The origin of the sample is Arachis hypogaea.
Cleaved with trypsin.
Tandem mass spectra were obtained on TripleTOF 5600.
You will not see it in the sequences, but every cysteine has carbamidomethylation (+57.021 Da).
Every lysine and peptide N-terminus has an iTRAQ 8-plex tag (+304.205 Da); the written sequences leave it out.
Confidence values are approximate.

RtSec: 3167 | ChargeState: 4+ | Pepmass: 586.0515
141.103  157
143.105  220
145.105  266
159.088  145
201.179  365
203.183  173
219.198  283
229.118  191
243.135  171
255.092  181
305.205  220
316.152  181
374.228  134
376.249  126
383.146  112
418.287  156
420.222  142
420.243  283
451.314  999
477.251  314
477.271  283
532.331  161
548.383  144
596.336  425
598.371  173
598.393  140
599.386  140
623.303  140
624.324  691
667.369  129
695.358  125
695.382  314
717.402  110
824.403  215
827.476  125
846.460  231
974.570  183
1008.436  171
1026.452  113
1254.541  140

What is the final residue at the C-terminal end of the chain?
Residue: lysine (K).

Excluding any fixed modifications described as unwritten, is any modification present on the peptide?
Yes, record deamidation on N1.

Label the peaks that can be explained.
451.314: y1 +K
598.393: y2 +F
827.476: y4 +TQ
974.570: y5 +F
420.243: b1 +N[Deamidated]
477.251: b2 +G
624.324: b3 +F
695.358: b4 +A
824.403: b5 +E
1026.452: b7 +DS
1008.436: b7-H2O
596.336: a3
667.369: a4

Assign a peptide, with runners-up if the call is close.
1. N[Deamidated]GFAEDSIDLFTQFK, probability 0.99

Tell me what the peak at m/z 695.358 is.
The ion b4 accounts for m/z 695.358: the first 4 residues (NGFA), charge 1+.

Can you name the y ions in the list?
y1, y2, y4 and y5.